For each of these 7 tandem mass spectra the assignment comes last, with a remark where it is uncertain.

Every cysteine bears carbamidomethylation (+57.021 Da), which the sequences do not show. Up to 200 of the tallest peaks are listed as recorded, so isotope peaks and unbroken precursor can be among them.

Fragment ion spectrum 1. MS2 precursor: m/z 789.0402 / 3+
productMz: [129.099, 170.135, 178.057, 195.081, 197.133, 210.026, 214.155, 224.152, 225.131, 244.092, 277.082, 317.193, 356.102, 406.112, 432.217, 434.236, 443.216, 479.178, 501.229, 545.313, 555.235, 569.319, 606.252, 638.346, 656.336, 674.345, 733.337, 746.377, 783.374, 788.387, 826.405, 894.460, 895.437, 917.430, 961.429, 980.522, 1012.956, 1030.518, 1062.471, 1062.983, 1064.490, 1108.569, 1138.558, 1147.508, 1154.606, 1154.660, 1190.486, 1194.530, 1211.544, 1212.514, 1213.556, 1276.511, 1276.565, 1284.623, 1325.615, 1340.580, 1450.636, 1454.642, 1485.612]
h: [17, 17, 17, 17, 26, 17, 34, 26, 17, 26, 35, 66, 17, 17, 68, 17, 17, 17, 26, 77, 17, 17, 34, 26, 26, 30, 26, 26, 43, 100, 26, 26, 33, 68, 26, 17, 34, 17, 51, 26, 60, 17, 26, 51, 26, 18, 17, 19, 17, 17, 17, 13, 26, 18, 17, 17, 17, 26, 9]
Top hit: QLVAKDQEIEM(ox)M(ox)ENELDAAR - 90%
Modifications: oxidation on M11 and oxidation on M12 | Precursor mass error: +2.1 ppm | Intensity explained: 48% | From protein: Testis specific 10 (TSGA10, A0A8D1HWX1) | Protein's organism: Sus scrofa
Peak annotations: 214.155 = a2, 244.092 = internal DQ, 277.082 = internal EM(ox), 317.193 = y3, 432.217 = y4, 501.229 = internal KDQE, 545.313 = y5, 606.252 = y10++, 638.346 = b6-NH3, 656.336 = y6-H2O, 674.345 = y6, 783.374 = precursor-NH3+++, 894.460 = b8-H2O, 895.437 = b8-NH3, 917.430 = y8, 1012.956 = y17++, 1062.471 = y18++, 1147.508 = y10-CH4SO, 1154.606 = b10, 1284.623 = b11-NH3

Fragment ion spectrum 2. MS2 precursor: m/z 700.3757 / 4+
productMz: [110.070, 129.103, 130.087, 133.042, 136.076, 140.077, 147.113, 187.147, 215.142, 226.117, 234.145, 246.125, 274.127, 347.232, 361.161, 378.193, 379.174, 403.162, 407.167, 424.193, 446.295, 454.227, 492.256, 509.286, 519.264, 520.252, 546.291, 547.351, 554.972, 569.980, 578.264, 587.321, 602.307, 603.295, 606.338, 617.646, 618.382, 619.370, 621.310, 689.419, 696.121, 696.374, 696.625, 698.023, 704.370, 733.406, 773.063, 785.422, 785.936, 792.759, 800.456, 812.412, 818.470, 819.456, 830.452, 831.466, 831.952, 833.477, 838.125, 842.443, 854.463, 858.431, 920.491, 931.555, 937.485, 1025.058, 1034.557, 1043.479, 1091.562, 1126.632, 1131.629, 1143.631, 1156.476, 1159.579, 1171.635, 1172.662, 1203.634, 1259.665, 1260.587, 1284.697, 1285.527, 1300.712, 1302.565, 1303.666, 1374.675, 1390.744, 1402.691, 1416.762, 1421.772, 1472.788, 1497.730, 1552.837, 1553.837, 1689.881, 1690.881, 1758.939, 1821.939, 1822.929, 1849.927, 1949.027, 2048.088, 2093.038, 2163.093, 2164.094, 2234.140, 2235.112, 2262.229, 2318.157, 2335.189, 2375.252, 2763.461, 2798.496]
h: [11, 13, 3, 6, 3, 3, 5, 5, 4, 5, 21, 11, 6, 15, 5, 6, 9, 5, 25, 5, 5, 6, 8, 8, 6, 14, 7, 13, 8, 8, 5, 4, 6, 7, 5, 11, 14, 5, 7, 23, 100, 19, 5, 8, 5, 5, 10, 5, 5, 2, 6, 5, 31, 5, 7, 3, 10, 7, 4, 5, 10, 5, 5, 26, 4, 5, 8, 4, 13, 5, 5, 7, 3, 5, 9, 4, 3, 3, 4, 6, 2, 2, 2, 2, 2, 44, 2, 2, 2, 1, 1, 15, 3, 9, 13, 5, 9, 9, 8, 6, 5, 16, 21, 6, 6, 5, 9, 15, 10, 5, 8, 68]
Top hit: QGTHITIVSHSRPVGHCLEAATVLSK - 99%
Modifications: only the fixed ones | Precursor mass error: +2.8 ppm | Intensity explained: 63% | From protein: Pyruvate dehydrogenase E1 component subunit beta (PDHB, A0A8D1B2N4) | Protein's organism: Sus scrofa
Peak annotations: 110.070 = imm. H, 129.103 = y1-H2O, 130.087 = y1-NH3, 147.113 = y1, 215.142 = y4-NH3++, 234.145 = y2, 274.127 = internal CL, 347.232 = y3, 407.167 = b4-NH3, 424.193 = b4, 446.295 = y4, 519.264 = b5-H2O, 520.252 = b5-NH3, 546.291 = y10++, 547.351 = y5, 569.980 = b16+++, 618.382 = y6, 621.310 = b6-NH3, 689.419 = y7, 696.121 = precursor-NH3++++, 696.374 = precursor-NH3++++ isotope, 696.625 = precursor-NH3++++ 2nd isotope, 733.406 = b7-H2O, 785.936 = b15++, 800.456 = y8-H2O, 818.470 = y8, 819.456 = y15++, 838.125 = y23+++, 854.463 = b16++, 920.491 = b9-NH3, 931.555 = y9, 1091.562 = y10, 1131.629 = y21++, 1300.712 = b12-NH3, 1552.837 = b15-H2O, 1553.837 = b15-H2O isotope, 1689.881 = b16-H2O, 1690.881 = b16-NH3, 1849.927 = b17-H2O, 1949.027 = y18, 2048.088 = y19, 2093.038 = b19-NH3, 2163.093 = b20-H2O, 2164.094 = b20-H2O isotope, 2234.140 = b21-H2O, 2235.112 = b21-NH3, 2262.229 = y21, 2335.189 = b22-H2O, 2375.252 = y22, 2798.496 = precursor

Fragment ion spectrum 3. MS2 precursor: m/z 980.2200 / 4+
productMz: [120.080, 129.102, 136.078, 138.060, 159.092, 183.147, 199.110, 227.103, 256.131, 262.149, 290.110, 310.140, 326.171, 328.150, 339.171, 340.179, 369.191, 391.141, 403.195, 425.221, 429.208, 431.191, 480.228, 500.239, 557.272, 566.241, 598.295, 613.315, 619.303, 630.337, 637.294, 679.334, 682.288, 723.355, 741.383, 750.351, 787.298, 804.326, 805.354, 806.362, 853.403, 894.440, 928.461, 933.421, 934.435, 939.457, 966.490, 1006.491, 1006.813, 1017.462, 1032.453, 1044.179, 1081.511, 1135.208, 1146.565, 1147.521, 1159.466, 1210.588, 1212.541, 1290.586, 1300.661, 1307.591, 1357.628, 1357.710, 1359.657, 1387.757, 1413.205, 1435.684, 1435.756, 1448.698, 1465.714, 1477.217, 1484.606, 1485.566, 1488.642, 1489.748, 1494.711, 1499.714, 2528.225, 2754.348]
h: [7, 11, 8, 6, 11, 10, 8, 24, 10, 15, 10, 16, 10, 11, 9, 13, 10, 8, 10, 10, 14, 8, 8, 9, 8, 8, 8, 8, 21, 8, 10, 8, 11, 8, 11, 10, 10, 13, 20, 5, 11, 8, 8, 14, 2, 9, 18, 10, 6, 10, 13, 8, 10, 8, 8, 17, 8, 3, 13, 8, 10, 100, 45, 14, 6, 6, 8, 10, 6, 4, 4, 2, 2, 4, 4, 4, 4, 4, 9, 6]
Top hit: ASMPETTALGAAM(ox)AAGAAHGVDVWSLKPEDLSTVMMER - 35%; or ASM(ox)PETTALGAAMAAGAAHGVDVWSLKPEDLSTVMMER - 25%
Peak annotations, assuming the first: 159.092 = imm. W, 310.140 = internal PET-H2O, 328.150 = internal PET, 500.239 = internal PETTA, 566.241 = y4, 679.334 = y17+++, 853.403 = y7, 966.490 = y8, 1081.511 = y9, 1290.586 = y11-NH3, 1307.591 = y11, 1435.684 = y12, 1499.714 = y29-H2O++, 2528.225 = y23

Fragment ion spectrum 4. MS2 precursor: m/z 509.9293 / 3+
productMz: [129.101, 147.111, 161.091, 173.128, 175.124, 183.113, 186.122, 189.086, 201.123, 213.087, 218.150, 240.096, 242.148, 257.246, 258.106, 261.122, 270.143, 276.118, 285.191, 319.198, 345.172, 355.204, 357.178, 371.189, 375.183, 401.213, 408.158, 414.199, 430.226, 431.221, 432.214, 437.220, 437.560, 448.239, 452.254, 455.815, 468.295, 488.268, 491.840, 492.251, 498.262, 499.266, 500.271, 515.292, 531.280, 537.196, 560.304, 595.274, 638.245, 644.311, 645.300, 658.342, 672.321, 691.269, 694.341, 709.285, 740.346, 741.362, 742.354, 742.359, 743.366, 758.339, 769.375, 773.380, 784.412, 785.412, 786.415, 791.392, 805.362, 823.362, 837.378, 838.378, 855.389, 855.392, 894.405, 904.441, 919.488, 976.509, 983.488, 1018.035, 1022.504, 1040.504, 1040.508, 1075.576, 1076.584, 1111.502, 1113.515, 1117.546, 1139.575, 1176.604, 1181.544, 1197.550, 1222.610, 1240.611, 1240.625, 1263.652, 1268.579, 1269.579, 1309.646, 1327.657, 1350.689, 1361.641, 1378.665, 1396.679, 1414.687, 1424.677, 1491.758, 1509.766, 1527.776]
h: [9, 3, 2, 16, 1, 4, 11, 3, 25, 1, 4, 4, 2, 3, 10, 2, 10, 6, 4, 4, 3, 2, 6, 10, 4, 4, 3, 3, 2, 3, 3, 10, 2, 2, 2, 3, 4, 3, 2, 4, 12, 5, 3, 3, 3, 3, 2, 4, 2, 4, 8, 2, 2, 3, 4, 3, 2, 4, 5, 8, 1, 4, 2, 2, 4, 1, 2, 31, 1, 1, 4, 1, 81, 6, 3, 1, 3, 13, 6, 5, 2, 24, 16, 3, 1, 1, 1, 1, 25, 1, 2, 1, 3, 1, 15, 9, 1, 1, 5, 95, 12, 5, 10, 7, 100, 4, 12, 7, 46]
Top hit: ISSTVGKPYM(ox)ETAK - 99%
Modifications: oxidation on M10 | Precursor mass error: +0.7 ppm | Intensity explained: 65% | From protein: Actin-like protein 7A (ACTL7A, A0A8D1FNL3) | Protein's organism: Sus scrofa
Peak annotations: 129.101 = y1-H2O, 147.111 = y1, 161.091 = internal ST-CO, 173.128 = a2, 183.113 = b2-H2O, 186.122 = internal GK, 189.086 = internal ST, 201.123 = b2, 218.150 = y2, 258.106 = internal SST-H2O, 261.122 = internal PY, 270.143 = b3-H2O, 276.118 = internal SST, 285.191 = internal VGK, 319.198 = y3, 371.189 = b4-H2O, 408.158 = internal PYM(ox), 430.226 = y4-H2O, 448.239 = y4, 488.268 = b5, 492.251 = y8++, 531.280 = y5-CH4SO, 595.274 = y5, 638.245 = internal PYM(ox)ET, 694.341 = y6-CH4SO, 709.285 = internal PYM(ox)ETA, 758.339 = y6, 791.392 = y7-CH4SO, 837.378 = y7-H2O, 838.378 = y7-H2O isotope, 855.392 = y7, 919.488 = y8-CH4SO, 976.509 = y9-CH4SO, 983.488 = y8, 1022.504 = y9-H2O, 1040.508 = y9, 1075.576 = y10-CH4SO, 1076.584 = y10-CH4SO isotope, 1139.575 = y10, 1222.610 = y11-H2O, 1240.625 = y11, 1263.652 = y12-CH4SO, 1309.646 = y12-H2O, 1327.657 = y12, 1350.689 = y13-CH4SO, 1396.679 = y13-H2O, 1414.687 = y13, 1527.776 = precursor

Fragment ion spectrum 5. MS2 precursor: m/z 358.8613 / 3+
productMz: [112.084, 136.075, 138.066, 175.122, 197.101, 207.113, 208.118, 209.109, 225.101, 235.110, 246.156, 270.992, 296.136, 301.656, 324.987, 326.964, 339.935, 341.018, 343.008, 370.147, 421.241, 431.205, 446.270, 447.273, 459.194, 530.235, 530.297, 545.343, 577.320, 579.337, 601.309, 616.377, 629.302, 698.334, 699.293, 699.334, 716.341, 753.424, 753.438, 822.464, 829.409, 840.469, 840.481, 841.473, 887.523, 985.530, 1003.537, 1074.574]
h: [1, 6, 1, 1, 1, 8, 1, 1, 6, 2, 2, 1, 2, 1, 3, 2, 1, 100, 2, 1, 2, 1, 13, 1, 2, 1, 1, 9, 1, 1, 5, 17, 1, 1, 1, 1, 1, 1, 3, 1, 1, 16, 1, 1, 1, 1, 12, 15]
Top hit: AYSHAVSLAR - 99%
Modifications: none | Precursor mass error: +0.3 ppm | Intensity explained: 49% | From protein: Fc gamma binding protein (FCGBP, A0A8D1ZJ65) | Protein's organism: Sus scrofa
Peak annotations: 136.075 = imm. Y, 175.122 = y1, 207.113 = a2, 208.118 = a2 isotope, 235.110 = b2, 246.156 = y2, 296.136 = internal SHA, 431.205 = a4, 446.270 = y4, 447.273 = y4 isotope, 459.194 = b4, 530.235 = b5, 545.343 = y5, 601.309 = a6, 616.377 = y6, 629.302 = b6, 698.334 = b7-H2O, 699.334 = b7-H2O isotope, 716.341 = b7, 753.438 = y7, 822.464 = y8-H2O, 829.409 = b8, 840.469 = y8, 841.473 = y8 isotope, 985.530 = y9-H2O, 1003.537 = y9, 1074.574 = precursor

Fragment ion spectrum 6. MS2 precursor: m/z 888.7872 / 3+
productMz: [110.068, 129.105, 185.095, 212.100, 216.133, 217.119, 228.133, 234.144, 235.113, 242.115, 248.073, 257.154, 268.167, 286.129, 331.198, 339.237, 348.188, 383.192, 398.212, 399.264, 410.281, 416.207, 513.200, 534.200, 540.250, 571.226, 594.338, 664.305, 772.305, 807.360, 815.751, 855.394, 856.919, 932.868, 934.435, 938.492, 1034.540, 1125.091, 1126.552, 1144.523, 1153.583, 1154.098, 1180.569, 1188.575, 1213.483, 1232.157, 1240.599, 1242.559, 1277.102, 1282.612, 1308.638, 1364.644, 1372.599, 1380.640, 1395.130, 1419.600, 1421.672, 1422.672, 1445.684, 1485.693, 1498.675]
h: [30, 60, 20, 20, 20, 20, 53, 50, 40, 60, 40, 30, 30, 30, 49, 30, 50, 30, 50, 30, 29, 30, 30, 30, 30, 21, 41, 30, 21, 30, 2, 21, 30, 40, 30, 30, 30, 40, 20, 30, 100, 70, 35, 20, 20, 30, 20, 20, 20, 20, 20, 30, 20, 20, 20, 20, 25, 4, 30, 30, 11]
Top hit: TTGVGPLVGAVVQGTNSTHFM(ox)VFNSK - 90%
Modifications: oxidation on M21 | Precursor mass error: +0.8 ppm | Intensity explained: 34%
Peak annotations: 110.068 = imm. H, 185.095 = b2-H2O, 216.133 = y2-H2O, 217.119 = y2-NH3, 228.133 = internal VGA, 234.144 = y2, 242.115 = b3-H2O, 268.167 = internal GPL, 348.188 = y3, 416.207 = b5, 664.305 = y11++, 807.360 = y14++, 856.919 = y15++, 1125.091 = y21++, 1126.552 = y9, 1153.583 = y22++, 1485.693 = y13

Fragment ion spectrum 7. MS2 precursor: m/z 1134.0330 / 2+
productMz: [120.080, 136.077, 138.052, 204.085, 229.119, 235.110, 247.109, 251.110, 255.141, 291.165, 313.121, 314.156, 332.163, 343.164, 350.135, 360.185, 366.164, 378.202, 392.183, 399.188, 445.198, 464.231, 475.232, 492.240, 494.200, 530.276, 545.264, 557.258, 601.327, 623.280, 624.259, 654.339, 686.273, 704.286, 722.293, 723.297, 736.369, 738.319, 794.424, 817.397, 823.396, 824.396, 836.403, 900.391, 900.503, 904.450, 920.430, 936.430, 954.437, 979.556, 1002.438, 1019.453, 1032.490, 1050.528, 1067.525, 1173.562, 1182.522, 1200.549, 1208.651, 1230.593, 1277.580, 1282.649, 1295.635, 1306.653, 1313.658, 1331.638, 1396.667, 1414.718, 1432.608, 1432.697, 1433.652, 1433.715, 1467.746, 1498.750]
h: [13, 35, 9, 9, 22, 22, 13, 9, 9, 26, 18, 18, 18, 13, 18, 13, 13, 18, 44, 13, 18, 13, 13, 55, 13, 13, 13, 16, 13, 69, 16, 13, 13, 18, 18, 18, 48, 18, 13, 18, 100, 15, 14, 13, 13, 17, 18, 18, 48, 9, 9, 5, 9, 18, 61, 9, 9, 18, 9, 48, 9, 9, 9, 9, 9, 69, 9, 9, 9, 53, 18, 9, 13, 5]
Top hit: LDYAGSDLTTYLMSLMNSSGK - 99%
Modifications: none | Precursor mass error: +0.8 ppm | Intensity explained: 60% | From protein: Actin-like protein 7A (ACTL7A, A0A8D1FNL3) | Protein's organism: Sus scrofa
Peak annotations: 136.077 = imm. Y, 229.119 = b2, 235.110 = internal YA, 291.165 = y3, 314.156 = internal LMS-H2O, 332.163 = internal LMS, 350.135 = internal DYA, 360.185 = y4-H2O, 378.202 = y4, 392.183 = b3, 492.240 = y5, 623.280 = y6, 704.286 = b7-H2O, 722.293 = b7, 736.369 = y7, 823.396 = y8, 824.396 = y8 isotope, 936.430 = b9, 954.437 = y9, 1019.453 = b10-H2O, 1067.525 = y10, 1182.522 = b11-H2O, 1200.549 = b11, 1230.593 = y11, 1295.635 = b12-H2O, 1331.638 = y12, 1432.697 = y13

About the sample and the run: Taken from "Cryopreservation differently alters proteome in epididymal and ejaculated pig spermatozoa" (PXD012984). Taxonomy: Sus scrofa domesticus. Sample details: material: spermatozoa. The peptides result from digestion with trypsin. Mass spectrometer: TripleTOF 5600.